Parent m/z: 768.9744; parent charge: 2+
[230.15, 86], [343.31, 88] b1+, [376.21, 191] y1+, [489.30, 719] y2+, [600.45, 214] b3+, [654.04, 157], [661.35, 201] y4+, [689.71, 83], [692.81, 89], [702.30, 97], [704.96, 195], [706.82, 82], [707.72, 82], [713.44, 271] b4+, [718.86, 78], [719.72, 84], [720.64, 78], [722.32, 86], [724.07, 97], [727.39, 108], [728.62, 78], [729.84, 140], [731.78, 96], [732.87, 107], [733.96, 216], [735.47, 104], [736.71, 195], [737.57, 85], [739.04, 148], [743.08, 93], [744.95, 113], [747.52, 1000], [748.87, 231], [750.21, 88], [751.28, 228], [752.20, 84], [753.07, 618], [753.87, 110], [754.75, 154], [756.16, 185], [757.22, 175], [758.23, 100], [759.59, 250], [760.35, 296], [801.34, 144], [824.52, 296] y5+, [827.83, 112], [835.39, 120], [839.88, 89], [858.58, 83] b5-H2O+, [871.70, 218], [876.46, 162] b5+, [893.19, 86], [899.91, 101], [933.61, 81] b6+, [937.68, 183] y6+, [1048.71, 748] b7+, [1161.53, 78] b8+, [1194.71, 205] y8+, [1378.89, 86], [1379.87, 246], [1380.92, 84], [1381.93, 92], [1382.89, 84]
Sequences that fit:
- (+229.16)-ISK(+42.01)LYGDLK(+229.16)	very strong, 99%
Explained intensity: 31% | Bond coverage: 7 of 8 | Protein's organism: Homo sapiens | Neutral mass: 1535.934 Da | Order not shown by the fragments: S2-K3

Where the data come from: The sample was taken from Homo sapiens. Sample details: material: cells; health: high grade serous ovarian cancer; extract: acetyl-lysine peptide enrichment (acetylome); multiplexed conditions: cell line pairs (platinum-sensitive and resistant), carboplatin 8 h, 24 h or vehicle, plus bridge channel. Protein cleavage by trypsin. Recorded with CID fragmentation (instrument: Orbitrap Fusion). Fragment tolerance: 0.5 m/z.